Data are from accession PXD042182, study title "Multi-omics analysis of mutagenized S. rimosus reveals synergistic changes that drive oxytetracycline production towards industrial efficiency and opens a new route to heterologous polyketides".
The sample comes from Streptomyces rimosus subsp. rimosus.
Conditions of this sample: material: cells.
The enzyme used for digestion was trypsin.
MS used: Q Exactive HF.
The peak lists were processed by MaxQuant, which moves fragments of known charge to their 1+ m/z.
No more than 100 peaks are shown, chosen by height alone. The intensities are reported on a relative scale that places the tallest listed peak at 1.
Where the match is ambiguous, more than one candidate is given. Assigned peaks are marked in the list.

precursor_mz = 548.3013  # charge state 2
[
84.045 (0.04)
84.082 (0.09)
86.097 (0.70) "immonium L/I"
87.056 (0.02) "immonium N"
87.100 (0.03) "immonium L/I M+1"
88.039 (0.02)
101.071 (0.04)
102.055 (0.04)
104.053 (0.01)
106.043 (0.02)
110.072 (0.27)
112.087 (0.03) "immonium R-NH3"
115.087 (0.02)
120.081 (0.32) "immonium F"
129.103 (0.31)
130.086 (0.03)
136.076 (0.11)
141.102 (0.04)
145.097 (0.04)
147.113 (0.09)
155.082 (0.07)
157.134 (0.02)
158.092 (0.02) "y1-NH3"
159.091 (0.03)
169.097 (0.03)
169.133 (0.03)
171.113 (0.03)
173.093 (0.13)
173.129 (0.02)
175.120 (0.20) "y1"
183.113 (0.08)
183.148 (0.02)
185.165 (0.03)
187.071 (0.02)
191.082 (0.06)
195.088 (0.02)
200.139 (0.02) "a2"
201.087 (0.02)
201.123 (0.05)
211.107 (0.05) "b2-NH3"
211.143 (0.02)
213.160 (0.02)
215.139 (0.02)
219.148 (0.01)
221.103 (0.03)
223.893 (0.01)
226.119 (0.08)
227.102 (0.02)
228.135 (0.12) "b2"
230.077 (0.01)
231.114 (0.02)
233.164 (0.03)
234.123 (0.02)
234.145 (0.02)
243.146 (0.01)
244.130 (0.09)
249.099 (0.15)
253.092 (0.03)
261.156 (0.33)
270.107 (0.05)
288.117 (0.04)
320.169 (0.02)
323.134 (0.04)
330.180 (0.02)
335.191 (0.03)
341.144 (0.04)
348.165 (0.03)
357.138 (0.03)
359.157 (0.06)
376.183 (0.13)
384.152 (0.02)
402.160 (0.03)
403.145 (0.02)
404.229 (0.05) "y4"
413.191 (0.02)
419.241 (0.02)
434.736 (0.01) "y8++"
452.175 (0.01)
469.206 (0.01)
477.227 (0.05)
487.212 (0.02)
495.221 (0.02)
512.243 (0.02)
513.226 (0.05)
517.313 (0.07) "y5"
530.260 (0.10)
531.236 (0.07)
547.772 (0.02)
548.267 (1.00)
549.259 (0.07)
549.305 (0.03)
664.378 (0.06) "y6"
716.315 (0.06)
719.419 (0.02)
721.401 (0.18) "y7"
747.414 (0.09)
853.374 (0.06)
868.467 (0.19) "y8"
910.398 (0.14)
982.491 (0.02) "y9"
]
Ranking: {"LNFGFLSAAR": "99%"}
PTMs: none
Molecular formula: C51H78N14O13
Precursor error: +0.7 ppm
Share of listed intensity explained: 28%
Bonds covered: 7 of 9
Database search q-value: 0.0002
Protein's organism: Streptomyces rimosus
Neutral mass: 1094.588 Da
Order not fixed by the main ion series: S7-A9